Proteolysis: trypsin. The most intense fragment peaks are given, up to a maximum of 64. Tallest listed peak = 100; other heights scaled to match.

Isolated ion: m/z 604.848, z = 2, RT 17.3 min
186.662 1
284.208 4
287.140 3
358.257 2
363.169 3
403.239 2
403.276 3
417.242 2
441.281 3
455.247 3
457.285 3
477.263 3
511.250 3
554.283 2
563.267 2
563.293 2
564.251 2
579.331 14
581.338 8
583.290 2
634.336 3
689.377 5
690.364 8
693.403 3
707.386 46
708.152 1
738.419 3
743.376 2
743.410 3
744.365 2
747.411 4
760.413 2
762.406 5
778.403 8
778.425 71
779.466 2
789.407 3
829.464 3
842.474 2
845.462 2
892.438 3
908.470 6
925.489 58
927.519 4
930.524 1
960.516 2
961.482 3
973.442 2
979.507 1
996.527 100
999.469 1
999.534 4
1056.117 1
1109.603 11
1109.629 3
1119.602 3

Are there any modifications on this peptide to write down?
Negative.

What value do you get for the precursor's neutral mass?
Taking the proton mass 1.00728 off the m/z and then multiplying by 2 gives 1207.681 Da.

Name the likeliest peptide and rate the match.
{"VLAFAQSFIGR": "confident, 99%"}

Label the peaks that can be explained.
m/z 996.527: y9
m/z 778.425: y7
m/z 925.489: y8
m/z 707.386: y6
m/z 579.331: y5
m/z 1109.603: y10
m/z 690.364: y6-NH3
m/z 908.470: y8-NH3
m/z 689.377: y6-H2O
m/z 363.169: internal QSF
m/z 760.413: y7-H2O
m/z 960.516: b9-NH3
m/z 979.507: y9-NH3

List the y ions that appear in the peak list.
y5, y6, y7, y8, y9 and y10.

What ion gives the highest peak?
m/z 996.527, ion y9, the last 9 residues (AFAQSFIGR), charge 1+.